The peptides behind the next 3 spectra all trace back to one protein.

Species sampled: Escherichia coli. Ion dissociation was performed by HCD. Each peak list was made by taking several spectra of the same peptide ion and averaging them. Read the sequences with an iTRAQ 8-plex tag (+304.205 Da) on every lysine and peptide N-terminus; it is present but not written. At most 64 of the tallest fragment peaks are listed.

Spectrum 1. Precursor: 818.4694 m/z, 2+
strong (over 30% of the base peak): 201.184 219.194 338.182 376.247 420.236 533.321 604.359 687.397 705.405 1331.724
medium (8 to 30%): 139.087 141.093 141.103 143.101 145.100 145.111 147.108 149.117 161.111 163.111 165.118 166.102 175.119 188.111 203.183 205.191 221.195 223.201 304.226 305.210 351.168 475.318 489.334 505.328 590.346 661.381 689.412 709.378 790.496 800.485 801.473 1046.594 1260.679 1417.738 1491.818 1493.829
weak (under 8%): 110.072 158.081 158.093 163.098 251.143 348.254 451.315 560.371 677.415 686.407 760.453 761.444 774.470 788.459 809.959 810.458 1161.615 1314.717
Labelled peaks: 175.119 -> y1 +R, 338.182 -> y2 +Y, 1046.594 -> y5 +KFE, 1161.615 -> y6 +D, 1260.679 -> y7 +V, 376.247 -> b1 +A, 475.318 -> b2 +V, 590.346 -> b3 +D, 158.093 -> y1-NH3, 348.254 -> a1, 809.959 -> precursor-NH3 2+, 305.210 -> whole tag
Plausible peptides:
1. AVDKFEYR	0.99

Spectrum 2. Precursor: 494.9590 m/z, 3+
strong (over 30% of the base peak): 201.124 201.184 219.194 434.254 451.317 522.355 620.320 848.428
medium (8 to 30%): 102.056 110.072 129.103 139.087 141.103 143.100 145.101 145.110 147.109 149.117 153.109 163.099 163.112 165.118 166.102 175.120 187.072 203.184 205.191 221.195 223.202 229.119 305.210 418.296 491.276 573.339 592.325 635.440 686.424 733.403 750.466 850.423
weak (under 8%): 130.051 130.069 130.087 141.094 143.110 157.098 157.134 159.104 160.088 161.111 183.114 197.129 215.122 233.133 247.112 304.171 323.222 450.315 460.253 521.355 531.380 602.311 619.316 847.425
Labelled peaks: 451.317 -> y1 +K, 522.355 -> y2 +A, 635.440 -> y3 +I, 750.466 -> y4 +D, 434.254 -> b1 +E, 491.276 -> b2 +G, 620.320 -> b3 +E, 733.403 -> b4 +I, 848.428 -> b5 +D, 602.311 -> b3-H2O, 592.325 -> a3, 187.072 -> int GE, 201.124 -> int ID-CO, 229.119 -> int ID, 102.056 -> Imm-E, 305.210 -> whole tag
Plausible peptides:
1. EGEIDIAK	0.99

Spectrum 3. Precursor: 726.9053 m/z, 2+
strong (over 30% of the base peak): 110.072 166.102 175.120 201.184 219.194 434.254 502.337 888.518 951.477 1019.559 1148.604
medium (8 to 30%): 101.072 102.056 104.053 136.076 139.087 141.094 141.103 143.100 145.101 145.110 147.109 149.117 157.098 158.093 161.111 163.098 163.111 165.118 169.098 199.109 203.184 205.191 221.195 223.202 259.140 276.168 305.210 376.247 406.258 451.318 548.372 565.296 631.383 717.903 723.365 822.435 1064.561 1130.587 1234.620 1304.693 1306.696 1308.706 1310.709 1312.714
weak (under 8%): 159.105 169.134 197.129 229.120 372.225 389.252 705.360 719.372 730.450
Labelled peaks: 175.120 -> y1 +R, 276.168 -> y2 +T, 389.252 -> y3 +L, 502.337 -> y4 +L, 631.383 -> y5 +E, 730.450 -> y6 +V, 888.518 -> y8 +GT, 1019.559 -> y9 +M, 434.254 -> b1 +E, 565.296 -> b2 +M, 723.365 -> b4 +GT, 822.435 -> b5 +V, 951.477 -> b6 +E, 1064.561 -> b7 +L, 158.093 -> y1-NH3, 259.140 -> y2-NH3, 372.225 -> y3-NH3, 705.360 -> b4-H2O, 406.258 -> a1, 717.903 -> precursor-H2O 2+, 102.056 -> Imm-E, 104.053 -> Imm-M, 305.210 -> whole tag
Plausible peptides:
1. EMGTVELLTR	0.99

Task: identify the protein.
RNA polymerase sigma factor RpoD (rpoD, P00579).

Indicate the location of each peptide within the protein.
EMGTVELLTR (104-113), EGEIDIAK (114-121), AVDKFEYR (415-422).

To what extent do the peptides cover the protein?
Of the 613 residues in the protein, the peptides cover 26, or 4%.